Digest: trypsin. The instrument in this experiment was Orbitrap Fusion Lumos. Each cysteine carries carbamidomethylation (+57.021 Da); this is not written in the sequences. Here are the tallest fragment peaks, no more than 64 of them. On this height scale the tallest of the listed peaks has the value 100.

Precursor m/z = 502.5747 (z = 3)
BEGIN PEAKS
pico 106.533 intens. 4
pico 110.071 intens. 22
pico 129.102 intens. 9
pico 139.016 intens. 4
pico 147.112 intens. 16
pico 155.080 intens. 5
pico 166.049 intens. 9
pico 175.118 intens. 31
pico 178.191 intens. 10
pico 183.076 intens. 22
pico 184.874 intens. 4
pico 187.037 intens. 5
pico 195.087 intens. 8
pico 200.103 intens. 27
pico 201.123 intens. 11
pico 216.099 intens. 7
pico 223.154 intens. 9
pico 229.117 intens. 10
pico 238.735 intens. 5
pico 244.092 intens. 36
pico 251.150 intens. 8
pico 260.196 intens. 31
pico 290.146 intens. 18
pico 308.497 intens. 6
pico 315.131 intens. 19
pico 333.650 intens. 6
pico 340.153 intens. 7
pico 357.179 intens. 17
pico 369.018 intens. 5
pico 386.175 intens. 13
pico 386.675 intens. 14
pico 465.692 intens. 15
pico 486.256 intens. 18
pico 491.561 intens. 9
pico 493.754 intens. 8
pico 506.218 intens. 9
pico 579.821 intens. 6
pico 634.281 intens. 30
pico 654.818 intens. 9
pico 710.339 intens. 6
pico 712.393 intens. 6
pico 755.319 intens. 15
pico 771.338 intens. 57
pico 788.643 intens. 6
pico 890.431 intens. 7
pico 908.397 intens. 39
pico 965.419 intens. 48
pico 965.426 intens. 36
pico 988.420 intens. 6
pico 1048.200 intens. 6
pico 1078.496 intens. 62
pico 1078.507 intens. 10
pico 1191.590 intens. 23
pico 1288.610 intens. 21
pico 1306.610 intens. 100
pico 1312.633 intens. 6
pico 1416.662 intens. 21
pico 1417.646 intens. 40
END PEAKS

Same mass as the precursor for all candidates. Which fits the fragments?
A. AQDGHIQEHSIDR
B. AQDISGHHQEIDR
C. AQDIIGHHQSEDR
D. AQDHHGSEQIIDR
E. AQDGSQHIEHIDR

AQDIIGHHQSEDR, candidate C. b and y ions that find a matching peak: 6 for A, 7 for B, 13 for C, 6 for D and 6 for E.

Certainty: 0.99
Identified fragments:
- y11+, 1306.610
- y6+, 771.338
- y8+, 965.419
- y12-NH3+, 1417.646
- y7+, 908.397
- int. QD, 244.092
- y1+, 175.118
- y5+, 634.281
- b2+, 200.103
- y10+, 1191.590
- b2-NH3+, 183.076
- imm H, 110.071
- y11-H2O+, 1288.610
- y12-H2O+, 1416.662
- b3+, 315.131
- y2+, 290.146
- int. QDI, 357.179
- y6++, 386.175
- int. DI-CO, 201.123
- y9+, 1078.507
- int. DI, 229.117
- y4+, 506.218
- int. GH, 195.087
- int. QS, 216.099